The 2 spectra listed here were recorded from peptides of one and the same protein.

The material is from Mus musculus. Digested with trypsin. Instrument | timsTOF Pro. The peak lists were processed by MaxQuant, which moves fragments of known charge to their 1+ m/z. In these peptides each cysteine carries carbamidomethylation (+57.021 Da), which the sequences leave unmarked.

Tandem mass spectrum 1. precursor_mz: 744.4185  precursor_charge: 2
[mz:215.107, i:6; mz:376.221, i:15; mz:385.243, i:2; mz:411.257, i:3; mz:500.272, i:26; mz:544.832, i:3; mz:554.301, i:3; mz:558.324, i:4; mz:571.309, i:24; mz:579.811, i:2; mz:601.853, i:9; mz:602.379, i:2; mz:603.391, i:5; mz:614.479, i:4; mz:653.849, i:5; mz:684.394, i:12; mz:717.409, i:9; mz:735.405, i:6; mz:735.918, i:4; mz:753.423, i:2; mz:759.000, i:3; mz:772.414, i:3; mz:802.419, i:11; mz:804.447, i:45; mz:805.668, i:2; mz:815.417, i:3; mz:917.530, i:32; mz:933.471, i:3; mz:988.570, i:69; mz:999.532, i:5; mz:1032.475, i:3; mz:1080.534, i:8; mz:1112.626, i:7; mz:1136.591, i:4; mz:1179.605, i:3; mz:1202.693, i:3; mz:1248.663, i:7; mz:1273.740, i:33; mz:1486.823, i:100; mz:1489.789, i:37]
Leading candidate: DVAK(hib)ALSDLIGATK [90%]
Peak assignments:
b2	215.11
y4	376.22
int VAK(hib)	385.24
b4	500.27
b5	571.31
y11++	601.85
b6	684.39
y7	717.41
b7-H2O	753.42
y8	804.45
y9	917.53
y10	988.57
b9	999.53
b10	1112.63
y11	1202.69
y12	1273.74

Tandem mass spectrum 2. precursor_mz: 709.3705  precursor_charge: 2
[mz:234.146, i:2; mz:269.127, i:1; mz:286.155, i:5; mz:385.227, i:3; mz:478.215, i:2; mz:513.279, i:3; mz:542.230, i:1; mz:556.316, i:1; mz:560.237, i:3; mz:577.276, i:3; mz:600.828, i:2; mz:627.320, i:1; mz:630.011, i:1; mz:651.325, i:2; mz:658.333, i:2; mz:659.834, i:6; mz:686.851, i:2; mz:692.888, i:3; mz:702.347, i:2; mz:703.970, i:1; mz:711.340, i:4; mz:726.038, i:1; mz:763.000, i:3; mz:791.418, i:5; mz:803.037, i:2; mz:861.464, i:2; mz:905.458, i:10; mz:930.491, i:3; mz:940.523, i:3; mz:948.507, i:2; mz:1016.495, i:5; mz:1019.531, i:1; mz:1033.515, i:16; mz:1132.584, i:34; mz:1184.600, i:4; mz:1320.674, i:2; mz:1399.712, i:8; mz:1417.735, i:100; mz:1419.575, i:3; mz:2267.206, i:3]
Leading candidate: VWVQNK(hib)VDESK [90%]
Peak assignments:
y2	234.15
b2	286.16
b3	385.23
y4	478.22
b4	513.28
y5	577.28
b5	627.32
y10-NH3++	651.33
y10++	659.83
y6	791.42
y7	905.46
b7	940.52
y8-NH3	1016.50
y8	1033.52
y9	1132.58
b9	1184.60
precursor	1417.74

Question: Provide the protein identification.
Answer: Talin-2 (Tln2, Q71LX4).